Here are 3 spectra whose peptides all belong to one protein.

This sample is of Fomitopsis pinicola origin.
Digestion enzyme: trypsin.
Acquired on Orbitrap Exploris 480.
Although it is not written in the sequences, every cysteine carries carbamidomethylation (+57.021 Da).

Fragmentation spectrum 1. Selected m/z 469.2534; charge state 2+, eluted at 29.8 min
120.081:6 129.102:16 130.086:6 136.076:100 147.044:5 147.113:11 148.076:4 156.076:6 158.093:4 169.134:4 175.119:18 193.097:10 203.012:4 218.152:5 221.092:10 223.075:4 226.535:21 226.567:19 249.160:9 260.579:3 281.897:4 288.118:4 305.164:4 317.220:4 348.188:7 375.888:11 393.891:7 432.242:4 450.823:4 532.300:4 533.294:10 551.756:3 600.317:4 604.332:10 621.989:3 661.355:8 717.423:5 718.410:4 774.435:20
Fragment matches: {"y1 +K": 147.113, "y2 +A": 218.152, "y3 +V": 317.220, "y4 +D": 432.242, "y5 +T": 533.294, "y6 +A": 604.332, "y7 +L": 717.423, "y8 +G": 774.435, "b2 +YG": 221.092, "y1-H2O": 129.102, "y1-NH3": 130.086, "a2": 193.097, "internal ATD": 288.118, "immonium Y": 136.076}
Possible sequences:
1) YGLATDVAK: 0.99

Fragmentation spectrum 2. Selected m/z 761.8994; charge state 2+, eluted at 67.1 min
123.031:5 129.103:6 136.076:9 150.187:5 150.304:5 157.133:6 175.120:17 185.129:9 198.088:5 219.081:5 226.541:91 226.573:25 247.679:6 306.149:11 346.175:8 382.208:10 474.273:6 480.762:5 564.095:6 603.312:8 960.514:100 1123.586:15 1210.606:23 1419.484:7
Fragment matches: {"y1 +R": 175.120, "y4 +AEV": 474.273, "y5 +E": 603.312, "y8 +PFI": 960.514, "y8^2+": 480.762, "y9 +Y": 1123.586, "y10 +S": 1210.606, "b2 +LA": 185.129, "b4-H2O": 382.208, "a2": 157.133, "immonium Y": 136.076}
Possible sequences:
1) LAQSYPFIEAEVR: 0.99

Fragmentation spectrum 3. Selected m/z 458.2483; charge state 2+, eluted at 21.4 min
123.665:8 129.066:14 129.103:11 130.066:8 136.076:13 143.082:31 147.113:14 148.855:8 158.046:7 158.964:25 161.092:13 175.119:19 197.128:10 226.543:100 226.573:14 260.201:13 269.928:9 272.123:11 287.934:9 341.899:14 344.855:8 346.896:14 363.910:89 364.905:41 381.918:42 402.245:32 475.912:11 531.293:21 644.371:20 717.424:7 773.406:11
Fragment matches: {"y1 +R": 175.119, "y4 +GAV": 402.245, "y5 +E": 531.293, "y6 +L": 644.371, "y7 +E": 773.406, "b2 +AA": 143.082, "b3 +E": 272.123}
Possible sequences:
1) AAELEGAVR: 0.99

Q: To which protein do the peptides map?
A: Glycerol-3-phosphate dehydrogenase (FOMPIDRAFT_1021588, S8EMD3, Fomitopsis schrenkii).

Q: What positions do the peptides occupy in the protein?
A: YGLATDVAK (496-504), LAQSYPFIEAEVR (535-547), AAELEGAVR (599-607).

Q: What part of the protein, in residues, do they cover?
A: Of the 760 residues in the protein, the peptides cover 31, or 4%.